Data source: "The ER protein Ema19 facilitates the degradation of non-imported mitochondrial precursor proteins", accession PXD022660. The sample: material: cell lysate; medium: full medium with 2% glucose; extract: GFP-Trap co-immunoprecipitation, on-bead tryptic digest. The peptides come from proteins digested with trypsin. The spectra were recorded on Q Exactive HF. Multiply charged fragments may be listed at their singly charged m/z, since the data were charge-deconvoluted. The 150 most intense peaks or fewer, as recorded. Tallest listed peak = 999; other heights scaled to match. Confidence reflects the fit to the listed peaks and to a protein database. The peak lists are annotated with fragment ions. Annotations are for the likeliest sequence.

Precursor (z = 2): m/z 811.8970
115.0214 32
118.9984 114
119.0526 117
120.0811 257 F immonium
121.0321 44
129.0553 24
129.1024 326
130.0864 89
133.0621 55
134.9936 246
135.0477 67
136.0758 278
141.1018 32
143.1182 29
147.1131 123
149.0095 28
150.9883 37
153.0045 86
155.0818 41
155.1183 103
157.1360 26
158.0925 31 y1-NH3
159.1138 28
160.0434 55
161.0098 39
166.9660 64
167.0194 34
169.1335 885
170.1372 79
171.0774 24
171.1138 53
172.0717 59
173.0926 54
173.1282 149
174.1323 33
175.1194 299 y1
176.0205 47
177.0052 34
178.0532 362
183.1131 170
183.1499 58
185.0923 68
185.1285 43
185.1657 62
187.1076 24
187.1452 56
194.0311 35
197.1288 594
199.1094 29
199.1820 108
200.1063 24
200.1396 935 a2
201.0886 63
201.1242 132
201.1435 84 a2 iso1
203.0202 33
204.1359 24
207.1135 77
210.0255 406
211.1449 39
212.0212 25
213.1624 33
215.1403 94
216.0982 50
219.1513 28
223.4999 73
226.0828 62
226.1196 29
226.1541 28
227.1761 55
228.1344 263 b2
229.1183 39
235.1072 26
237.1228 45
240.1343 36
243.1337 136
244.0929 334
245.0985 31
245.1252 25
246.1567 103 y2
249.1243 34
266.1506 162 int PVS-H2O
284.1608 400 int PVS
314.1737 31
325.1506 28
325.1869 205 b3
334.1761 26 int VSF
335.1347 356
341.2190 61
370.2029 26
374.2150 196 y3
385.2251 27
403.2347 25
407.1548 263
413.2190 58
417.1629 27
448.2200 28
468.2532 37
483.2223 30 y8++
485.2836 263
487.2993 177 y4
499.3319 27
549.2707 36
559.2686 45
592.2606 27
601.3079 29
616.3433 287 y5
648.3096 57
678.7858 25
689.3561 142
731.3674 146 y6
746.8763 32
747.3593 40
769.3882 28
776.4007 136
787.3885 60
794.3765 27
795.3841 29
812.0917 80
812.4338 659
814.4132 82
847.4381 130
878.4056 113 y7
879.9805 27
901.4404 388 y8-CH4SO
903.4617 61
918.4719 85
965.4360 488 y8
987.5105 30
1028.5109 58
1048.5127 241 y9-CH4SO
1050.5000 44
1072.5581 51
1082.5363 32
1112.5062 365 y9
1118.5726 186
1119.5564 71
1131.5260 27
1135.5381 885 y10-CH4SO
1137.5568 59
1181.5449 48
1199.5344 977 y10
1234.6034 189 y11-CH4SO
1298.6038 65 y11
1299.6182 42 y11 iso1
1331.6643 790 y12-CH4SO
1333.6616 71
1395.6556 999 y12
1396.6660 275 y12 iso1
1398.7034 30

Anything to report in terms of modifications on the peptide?
Yes, the peptide is modified: oxidation on M8.

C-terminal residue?
The residue is arginine (R).

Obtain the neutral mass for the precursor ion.
Taking the proton mass 1.00728 off the m/z and then multiplying by 2 gives 1621.779 Da.

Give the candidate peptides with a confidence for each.
NLPVSFSM[Oxidation]DEIQAR
Estimated confidence: high, 99%
Could also be: -

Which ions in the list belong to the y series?
y1, y2, y3, y4, y5, y6, y7, y8, y9, y10, y11 and y12.

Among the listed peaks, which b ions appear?
b2 and b3.

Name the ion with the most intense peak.
At m/z 1395.6556: y12, corresponding to the last 12 residues (PVSFSMDEIQAR), charge 1+.

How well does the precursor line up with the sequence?
Theoretical m/z = 811.8958, thus error = +1.5 ppm.